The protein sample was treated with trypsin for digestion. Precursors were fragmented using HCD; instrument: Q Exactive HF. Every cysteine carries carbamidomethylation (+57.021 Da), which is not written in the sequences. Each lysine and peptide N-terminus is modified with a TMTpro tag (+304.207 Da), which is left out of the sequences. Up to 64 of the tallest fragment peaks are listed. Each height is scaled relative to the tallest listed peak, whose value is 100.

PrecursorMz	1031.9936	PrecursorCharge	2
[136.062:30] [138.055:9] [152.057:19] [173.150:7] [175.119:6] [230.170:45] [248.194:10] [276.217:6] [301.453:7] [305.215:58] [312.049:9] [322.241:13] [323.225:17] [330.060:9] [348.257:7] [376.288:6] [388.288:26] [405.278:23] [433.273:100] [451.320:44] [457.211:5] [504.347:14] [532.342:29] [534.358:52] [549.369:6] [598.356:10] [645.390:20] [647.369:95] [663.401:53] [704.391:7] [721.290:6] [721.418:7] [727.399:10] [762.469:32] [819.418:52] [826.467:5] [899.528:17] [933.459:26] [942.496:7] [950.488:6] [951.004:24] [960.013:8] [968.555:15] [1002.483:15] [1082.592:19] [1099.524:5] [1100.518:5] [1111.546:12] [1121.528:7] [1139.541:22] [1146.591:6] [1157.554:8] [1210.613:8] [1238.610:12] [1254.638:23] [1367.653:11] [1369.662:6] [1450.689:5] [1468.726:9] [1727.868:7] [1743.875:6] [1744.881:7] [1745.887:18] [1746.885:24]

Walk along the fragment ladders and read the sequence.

Precursor: m/z 1031.9936; charge: 2+; neutral mass: 2061.973 Da.

y series read C-terminus first; origin at water plus a proton (19.018):
y1 451.320: +432.302 = K(+304.21)
y2 598.356: +147.036 = M(+15.99)
y3 727.399: +129.043 = E
y4 826.467: +99.068 = V
Remaining mass between the last y ion and MH+: 1236.51 = a gap, not read here

b ions: N-terminus first, starting mass one proton (1.007):
b1 433.273: +432.266 = Q with the terminal +304.21
b2 532.342: +99.069 = V
b3 647.369: +115.027 = D
b4 704.391: +57.022 = G
b5 819.418: +115.027 = D
b6 933.459: +114.041 = N

Joining the ladders at b 933.459 and y 826.467: 304.06 = a gap, not read here

What the steps support is QVDGDN[304.06 Da]VEM(ox)K; they leave the rest open.

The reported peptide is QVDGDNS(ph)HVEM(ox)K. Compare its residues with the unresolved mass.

- S(ph)H: calculated 304.057, observed 304.06
Its calculated mass is 2061.969 Da, and the precursor gives 2061.973.

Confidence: 99%
Peak annotations:
- 305.22: intact tag
- 405.28: a1
- 433.27: b1
- 451.32: y1
- 504.35: a2
- 532.34: b2
- 534.36: y2-CH4SO
- 598.36: y2
- 647.37: b3
- 663.40: y3-CH4SO
- 704.39: b4
- 727.40: y3
- 762.47: y4-CH4SO
- 819.42: b5
- 826.47: y4
- 899.53: y5-CH4SO
- 933.46: b6
- 1002.48: b7-H3PO4
- 1139.54: b8-H3PO4
- 1146.59: y7-H3PO4
- 1238.61: b9-H3PO4
- 1367.65: b10-H3PO4